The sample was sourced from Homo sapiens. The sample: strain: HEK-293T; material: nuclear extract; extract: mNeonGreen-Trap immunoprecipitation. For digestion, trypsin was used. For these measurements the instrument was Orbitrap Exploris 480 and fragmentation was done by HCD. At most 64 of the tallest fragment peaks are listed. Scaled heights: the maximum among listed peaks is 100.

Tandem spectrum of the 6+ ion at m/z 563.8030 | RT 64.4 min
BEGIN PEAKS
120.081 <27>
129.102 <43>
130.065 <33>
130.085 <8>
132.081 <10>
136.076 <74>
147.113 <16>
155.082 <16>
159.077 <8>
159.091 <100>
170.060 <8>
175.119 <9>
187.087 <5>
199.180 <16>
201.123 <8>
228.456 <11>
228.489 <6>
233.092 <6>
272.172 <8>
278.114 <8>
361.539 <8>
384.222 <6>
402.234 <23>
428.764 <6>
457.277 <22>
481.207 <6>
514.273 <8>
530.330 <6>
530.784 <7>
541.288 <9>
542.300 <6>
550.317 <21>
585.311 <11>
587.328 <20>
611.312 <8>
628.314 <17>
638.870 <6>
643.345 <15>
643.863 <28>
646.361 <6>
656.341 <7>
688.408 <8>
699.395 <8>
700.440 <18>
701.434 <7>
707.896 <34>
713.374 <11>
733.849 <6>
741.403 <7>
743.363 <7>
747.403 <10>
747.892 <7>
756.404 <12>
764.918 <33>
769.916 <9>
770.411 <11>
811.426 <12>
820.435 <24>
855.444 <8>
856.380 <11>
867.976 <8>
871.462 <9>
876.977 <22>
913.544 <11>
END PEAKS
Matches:
  REAVEASKPKDVDLTLPGWGEWGGVGLKPSAK, very strong
Calculated mass: 3376.7779 Da; Precursor mass error: -1.1 ppm; Bonds covered: 16 of 31; Order not fixed by the main ion series: R1-E5, P9-D13, P17-W19, G20-E21, G24-V25, G26-L27, P29-A31
Labelled peaks: {"y1": 147.113, "y4": 402.234, "y5": 530.330, "y7": 700.440, "y9(2+)": 428.764, "y10": 913.544, "y10(2+)": 457.277, "y11(2+)": 550.317, "y13(2+)": 643.345, "b5": 585.311, "b6": 656.341, "b7": 743.363, "b8": 871.462, "b13(2+)": 713.374, "b14(2+)": 769.916, "b15(2+)": 820.435, "b16(2+)": 876.977, "y1-H2O": 129.102, "y1-NH3": 130.085, "y2-NH3": 201.123, "y4-H2O": 384.222, "b15-H2O(2+)": 811.426, "b16-H2O(2+)": 867.976, "Imm-W": 159.091, "b14(2+) M+1": 770.411}